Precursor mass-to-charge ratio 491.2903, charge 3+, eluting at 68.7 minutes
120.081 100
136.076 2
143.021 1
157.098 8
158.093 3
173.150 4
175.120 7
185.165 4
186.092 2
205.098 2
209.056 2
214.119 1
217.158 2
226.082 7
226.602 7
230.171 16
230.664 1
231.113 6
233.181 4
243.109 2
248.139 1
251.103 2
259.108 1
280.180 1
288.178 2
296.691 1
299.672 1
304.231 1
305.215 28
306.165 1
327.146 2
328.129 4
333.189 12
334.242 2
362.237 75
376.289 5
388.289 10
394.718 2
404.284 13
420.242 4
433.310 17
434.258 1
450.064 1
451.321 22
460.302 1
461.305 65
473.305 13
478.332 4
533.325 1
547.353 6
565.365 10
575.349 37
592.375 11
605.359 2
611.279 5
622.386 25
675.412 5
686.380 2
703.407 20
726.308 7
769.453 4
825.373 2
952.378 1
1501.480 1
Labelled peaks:
y1 451.321
y2 565.365
y3 622.386
y4 769.453
b1 362.237
b2 461.305
b3 575.349
b4 703.407
y3-NH3 605.359
b4-NH3 686.380
a1 334.242
a2 433.310
a3 547.353
a4 675.412
internal FG 205.098
internal VN 214.119
internal NQ 243.109
immonium F 120.081
cleaved tag 305.215
Top candidate: (+304.21)-GVNQFGNK(+304.21), secure, 99%
Calculated monoisotopic mass: 1470.8440 Da; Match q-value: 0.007; Precursor neutral mass: 1470.849 Da

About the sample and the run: The sample was prepared from Rattus norvegicus. Sample conditions: material: whole brain. The digest was prepared with trypsin. Instrument: Orbitrap Fusion; fragmentation: HCD.